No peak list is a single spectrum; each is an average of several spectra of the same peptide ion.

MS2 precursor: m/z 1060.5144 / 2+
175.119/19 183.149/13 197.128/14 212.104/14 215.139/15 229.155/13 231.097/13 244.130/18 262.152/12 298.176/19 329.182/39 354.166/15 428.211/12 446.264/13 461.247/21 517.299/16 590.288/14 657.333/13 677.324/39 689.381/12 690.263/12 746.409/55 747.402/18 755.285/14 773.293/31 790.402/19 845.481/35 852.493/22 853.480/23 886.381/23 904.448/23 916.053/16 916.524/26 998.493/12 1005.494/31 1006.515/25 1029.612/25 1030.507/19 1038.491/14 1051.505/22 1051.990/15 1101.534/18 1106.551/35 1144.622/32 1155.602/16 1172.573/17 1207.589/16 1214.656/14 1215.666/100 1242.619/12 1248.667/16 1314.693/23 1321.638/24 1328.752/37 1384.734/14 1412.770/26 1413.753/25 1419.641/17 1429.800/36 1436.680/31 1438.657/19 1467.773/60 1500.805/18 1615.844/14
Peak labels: 175.119 is y1 +R, 262.152 is y2 +S, 461.247 is y4 +AQ, 590.288 is y5 +E, 677.324 is y6 +S, 790.402 is y7 +L, 904.448 is y8 +N, 1005.494 is y9 +T, 1106.551 is y10 +T, 1207.589 is y11 +T, 1321.638 is y12 +N, 1051.505 is precursor-H2O++, 1051.990 is precursor-NH3++, 329.182 is int TNL
Top hit: DSAIANLNNTTTNLSEAQSR
Chance of being right: 99%
PTMs: none; Formula: C84H142N28O36; Monoisotopic mass: 2119.0142 Da; Share of listed intensity explained: 23%; Cleavages seen: 11 of 19

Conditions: The analysed material came from Escherichia coli. Acquired with HCD fragmentation.